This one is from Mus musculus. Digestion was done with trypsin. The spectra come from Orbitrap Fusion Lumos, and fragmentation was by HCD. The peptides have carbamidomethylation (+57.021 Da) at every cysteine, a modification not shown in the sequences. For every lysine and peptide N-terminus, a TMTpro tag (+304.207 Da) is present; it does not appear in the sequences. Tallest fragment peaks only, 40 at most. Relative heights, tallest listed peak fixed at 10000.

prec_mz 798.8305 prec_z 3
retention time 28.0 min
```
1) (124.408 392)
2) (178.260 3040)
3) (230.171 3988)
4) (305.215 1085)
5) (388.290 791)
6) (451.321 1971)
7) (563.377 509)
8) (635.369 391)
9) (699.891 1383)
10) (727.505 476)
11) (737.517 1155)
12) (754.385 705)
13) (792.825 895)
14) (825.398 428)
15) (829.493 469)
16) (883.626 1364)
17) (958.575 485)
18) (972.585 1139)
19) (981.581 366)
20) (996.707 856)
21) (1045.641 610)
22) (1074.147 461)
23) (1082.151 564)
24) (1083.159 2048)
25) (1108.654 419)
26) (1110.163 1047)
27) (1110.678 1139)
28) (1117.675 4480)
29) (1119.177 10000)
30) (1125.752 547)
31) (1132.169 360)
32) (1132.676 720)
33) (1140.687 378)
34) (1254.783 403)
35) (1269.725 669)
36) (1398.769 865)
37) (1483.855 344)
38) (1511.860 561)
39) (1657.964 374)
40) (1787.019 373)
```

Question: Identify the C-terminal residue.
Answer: K, lysine.

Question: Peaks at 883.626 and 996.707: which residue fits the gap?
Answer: Gap: 113.081 | Match: leucine or isoleucine (L/I) | Residue mass: 113.084

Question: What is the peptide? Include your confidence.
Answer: KSSTQEEIKK, very high, 99%

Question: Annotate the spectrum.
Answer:
| m/z | ion |
|---|---|
| 305.215 | whole tag |
| 451.321 | y1 |
| 563.377 | y4++ |
| 635.369 | b6++ |
| 699.891 | b7++ |
| 737.517 | b1 |
| 792.825 | precursor-H2O+++ |
| 829.493 | y9++ |
| 883.626 | y2 |
| 972.585 | b9++ |
| 996.707 | y3 |
| 1125.752 | y4 |
| 1140.687 | b5 |
| 1254.783 | y5 |
| 1269.725 | b6 |
| 1398.769 | b7 |
| 1483.855 | a8 |
| 1511.860 | b8 |
| 1657.964 | y9 |

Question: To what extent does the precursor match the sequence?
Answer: With a calculated m/z of 798.8285, the error comes to +2.5 ppm.

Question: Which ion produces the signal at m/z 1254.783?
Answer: m/z 1254.783 is due to y5, that is, the last 5 residues (EEIKK), charge 1+.